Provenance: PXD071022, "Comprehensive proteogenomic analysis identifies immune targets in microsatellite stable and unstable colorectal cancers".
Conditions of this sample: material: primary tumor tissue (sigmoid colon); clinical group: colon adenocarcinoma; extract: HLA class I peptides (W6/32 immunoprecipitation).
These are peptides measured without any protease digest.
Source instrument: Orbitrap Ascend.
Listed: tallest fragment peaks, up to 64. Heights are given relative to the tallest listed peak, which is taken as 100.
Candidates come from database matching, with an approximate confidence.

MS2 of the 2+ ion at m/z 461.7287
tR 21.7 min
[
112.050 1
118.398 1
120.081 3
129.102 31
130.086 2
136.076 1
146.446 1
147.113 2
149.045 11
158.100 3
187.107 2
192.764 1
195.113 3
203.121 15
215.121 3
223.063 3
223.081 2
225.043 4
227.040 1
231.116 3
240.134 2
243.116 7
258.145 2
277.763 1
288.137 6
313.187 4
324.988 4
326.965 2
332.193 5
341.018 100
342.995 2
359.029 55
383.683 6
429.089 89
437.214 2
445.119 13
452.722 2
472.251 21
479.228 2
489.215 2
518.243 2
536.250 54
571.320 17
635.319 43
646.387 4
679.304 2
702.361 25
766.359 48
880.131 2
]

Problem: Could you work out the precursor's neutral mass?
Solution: 921.443 Da, from (m/z − 1.00728) × 2.

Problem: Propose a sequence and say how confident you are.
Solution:
  GVMVGM(+15.99)GQK: confident, 99%

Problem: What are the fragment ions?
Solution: 536.250 is y(5), 766.359 is y(7), 635.319 is y(6), 129.102 is a(2), 702.361 is y(7)-CH4SO, 472.251 is y(5)-CH4SO, 571.320 is y(6)-CH4SO, 288.137 is b(3), 383.683 is y(7)++, 332.193 is y(3), 479.228 is y(4), 258.145 is y(2)-NH3, 452.722 is precursor-H2O++, 130.086 is y(1)-NH3, 147.113 is y(1)